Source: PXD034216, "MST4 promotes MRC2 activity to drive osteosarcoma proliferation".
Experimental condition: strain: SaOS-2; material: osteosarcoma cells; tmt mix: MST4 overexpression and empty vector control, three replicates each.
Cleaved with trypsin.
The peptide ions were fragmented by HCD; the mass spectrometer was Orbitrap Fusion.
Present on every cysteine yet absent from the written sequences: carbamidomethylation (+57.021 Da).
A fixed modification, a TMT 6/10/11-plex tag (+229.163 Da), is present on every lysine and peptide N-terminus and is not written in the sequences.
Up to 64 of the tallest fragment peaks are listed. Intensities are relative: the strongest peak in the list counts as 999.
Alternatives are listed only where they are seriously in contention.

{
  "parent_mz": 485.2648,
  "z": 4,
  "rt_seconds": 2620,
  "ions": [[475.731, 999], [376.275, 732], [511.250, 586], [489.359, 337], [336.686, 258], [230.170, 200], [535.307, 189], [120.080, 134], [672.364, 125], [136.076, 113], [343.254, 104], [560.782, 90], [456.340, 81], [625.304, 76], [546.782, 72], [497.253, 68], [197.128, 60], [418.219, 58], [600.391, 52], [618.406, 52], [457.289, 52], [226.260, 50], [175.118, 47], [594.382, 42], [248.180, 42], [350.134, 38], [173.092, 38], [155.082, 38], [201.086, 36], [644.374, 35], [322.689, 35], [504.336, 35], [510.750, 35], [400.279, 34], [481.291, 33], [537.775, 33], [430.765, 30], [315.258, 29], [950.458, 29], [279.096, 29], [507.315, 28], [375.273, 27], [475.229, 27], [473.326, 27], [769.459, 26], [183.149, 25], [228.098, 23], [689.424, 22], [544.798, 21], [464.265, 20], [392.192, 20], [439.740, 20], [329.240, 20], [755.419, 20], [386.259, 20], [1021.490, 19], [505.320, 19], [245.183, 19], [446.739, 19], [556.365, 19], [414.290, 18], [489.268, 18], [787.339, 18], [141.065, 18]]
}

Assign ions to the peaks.
120.08 imm. F, 136.08 imm. Y, 173.09 internal EA-CO, 201.09 internal EA, 230.17 intact tag, 245.18 y2^2, 279.10 internal YD, 336.69 b4^2, 350.13 internal YDA, 376.28 y1, 418.22 b5^2, 464.27 b2, 475.73 b6^2, 489.36 y2, 507.32 a3, 511.25 b7^2, 535.31 b3, 560.78 b8^2, 600.39 y3-H2O, 618.41 y3, 625.30 b9^2, 644.37 a4, 672.36 b4, 950.46 b6, 1021.49 b7

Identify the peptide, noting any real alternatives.
1. FSAHYDAVEAELK - 99%